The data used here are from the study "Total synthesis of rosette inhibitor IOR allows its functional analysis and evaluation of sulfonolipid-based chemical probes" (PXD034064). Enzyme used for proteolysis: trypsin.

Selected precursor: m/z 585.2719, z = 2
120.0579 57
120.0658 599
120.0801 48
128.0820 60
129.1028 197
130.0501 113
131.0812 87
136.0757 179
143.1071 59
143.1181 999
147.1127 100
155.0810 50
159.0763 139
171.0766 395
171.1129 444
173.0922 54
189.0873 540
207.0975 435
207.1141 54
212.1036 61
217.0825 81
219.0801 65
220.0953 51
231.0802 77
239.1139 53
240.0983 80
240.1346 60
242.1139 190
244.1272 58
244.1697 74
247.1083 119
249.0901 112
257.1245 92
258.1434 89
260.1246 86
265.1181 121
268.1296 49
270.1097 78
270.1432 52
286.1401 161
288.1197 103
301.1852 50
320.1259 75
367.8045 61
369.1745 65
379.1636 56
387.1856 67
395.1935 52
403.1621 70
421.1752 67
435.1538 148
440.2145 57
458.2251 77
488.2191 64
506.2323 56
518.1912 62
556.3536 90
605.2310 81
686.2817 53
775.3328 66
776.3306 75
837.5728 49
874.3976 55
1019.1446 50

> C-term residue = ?
Threonine (T).

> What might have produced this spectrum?
AVDTAM[Oxidation]TSVAST
Match confidence: very strong, 99%

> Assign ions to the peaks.
120.0658 y(1); 207.0975 y(2); 171.1129 b(2); 286.1401 b(3); 387.1856 b(4); 458.2251 b(5); 189.0873 y(2)-18; 260.1246 y(3)-18; 268.1296 b(3)-18; 369.1745 b(4)-18; 440.2145 b(5)-18; 775.3328 b(8)-18; 874.3976 b(9)-18; 143.1181 a(2); 258.1434 a(3); 131.0812 internal AS-28; 155.0810 internal TA-18; 159.0763 internal AS; 173.0922 internal TA; 217.0825 internal DT; 219.0801 internal AM[Oxidation]; 231.0802 internal M[Oxidation]T-18; 249.0901 internal M[Oxidation]T; 270.1097 internal DTA-18; 288.1197 internal DTA; 320.1259 internal TAM[Oxidation]; 421.1752 internal TAM[Oxidation]T; 435.1538 internal DTAM[Oxidation]

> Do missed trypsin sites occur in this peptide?
It has none.